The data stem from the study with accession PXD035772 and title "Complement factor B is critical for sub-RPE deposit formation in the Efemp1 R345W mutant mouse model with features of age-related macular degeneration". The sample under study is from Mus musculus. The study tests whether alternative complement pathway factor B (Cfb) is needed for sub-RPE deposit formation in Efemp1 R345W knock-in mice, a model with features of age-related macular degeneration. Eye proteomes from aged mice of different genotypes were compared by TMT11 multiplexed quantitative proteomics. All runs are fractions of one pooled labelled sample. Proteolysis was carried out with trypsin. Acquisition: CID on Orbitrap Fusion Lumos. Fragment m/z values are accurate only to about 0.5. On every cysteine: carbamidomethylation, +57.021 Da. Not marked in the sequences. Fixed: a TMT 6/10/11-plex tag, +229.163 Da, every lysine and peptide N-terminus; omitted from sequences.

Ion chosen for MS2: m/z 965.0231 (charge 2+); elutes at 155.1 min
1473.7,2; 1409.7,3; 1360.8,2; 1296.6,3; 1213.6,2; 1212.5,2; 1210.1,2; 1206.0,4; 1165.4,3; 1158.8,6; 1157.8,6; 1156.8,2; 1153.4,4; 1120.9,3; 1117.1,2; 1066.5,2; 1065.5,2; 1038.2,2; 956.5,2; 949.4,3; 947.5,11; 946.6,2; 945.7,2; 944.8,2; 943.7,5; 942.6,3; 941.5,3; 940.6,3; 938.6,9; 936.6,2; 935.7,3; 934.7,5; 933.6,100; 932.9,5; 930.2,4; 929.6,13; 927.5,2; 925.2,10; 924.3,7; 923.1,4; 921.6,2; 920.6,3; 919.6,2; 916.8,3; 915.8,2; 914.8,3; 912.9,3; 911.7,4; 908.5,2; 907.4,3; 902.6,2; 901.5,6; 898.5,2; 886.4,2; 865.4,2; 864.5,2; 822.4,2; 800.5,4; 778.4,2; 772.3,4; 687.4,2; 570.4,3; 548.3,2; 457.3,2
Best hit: NILM[+15.9949]FTGETEATK
Certainty: 0.90
Molecular formula: C79[13C]8H143N17[15N]2O27S
Monoisotopic mass: 1928.0331 Da
Explained intensity: 10%
Protein match: RNA polymerase-associated protein CTR9 homolog (Ctr9, Q62018)
Organism: Mus musculus
Neutral mass: 1928.032 Da
Explained peaks: b2 at 457.3 | y3 at 548.3 | b3 at 570.4 | y5 at 778.4 | b5 at 864.5 | y6 at 907.4 | y6 iso1 at 908.5 | y7-H2O at 946.6 | b6-H2O or y7-NH3 at 947.5 | y8 at 1065.5